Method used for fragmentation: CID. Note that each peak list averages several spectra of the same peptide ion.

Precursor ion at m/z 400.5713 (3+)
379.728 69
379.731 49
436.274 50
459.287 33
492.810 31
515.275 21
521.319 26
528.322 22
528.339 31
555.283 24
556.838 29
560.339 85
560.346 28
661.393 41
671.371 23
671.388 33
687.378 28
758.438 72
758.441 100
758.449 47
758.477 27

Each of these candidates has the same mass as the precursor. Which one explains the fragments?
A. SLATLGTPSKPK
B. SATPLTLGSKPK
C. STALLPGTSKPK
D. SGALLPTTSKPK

D (SGALLPTTSKPK). Matches among the b and y ions: 2 for A, 3 for B, 3 for C and 9 for D.

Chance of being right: 0.99
Labelled peaks: y4 459.287; y5 +T 560.339; y6 +T 661.393; y7 +P 758.441; y7++ 379.728; y8++ +L 436.274; y9++ +L 492.810; y10++ +A 528.322; y11++ +G 556.838; b6-H2O 521.319